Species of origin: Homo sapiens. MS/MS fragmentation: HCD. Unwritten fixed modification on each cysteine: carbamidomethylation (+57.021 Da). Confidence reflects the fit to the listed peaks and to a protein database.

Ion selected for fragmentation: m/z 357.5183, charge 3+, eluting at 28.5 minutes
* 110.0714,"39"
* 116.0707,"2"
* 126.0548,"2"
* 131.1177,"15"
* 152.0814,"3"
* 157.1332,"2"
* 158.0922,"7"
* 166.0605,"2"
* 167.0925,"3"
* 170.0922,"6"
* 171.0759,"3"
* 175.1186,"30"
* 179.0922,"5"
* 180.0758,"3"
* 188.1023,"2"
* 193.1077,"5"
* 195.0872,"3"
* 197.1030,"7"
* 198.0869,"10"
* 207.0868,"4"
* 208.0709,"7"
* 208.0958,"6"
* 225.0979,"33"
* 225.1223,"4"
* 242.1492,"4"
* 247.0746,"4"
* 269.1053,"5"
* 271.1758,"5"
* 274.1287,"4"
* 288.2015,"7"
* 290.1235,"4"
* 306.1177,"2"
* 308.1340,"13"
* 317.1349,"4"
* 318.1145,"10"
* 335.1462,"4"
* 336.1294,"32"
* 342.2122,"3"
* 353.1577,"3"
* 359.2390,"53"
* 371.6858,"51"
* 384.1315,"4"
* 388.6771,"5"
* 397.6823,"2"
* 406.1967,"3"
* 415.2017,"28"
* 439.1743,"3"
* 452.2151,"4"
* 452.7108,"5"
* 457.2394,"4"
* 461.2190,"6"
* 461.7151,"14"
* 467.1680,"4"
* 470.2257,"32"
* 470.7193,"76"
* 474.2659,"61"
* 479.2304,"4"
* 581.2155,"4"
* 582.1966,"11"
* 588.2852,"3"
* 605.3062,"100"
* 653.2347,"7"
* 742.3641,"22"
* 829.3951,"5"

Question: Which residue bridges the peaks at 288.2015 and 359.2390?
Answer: Taking the difference yields 71.0375, in agreement with alanine (A), residue mass 71.0371.

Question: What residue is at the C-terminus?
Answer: Residue: arginine (R).

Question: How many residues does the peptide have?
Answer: Its length is 9 residues.

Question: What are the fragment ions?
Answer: 605.31 = y5, 470.72 = y8-NH3^2, 474.27 = y4, 359.24 = y3, 371.69 = y6^2, 110.07 = H immonium, 225.10 = int(SH), 470.23 = y8-H2O^2, 175.12 = y1, 415.20 = y7^2, 742.36 = y6, 158.09 = y1-NH3, 197.10 = int(SH-CO), 288.20 = y2, 271.18 = y2-NH3, 269.11 = int(HM), 829.40 = y7, 479.23 = y8^2, 247.07 = int(MD), 242.15 = b2, 225.12 = b2-NH3, 384.13 = int(HMD), 207.09 = int(SH-H2O), 457.24 = y4-NH3, 335.15 = int(QSH-H2O), 353.16 = int(QSH), 406.20 = y7-H2O^2, 588.29 = y5-NH3, 342.21 = y3-NH3

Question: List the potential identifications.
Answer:
1) LQSHMDALR: 99%

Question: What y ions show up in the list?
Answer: y1, y2, y3, y4, y5, y6, y7 and y8.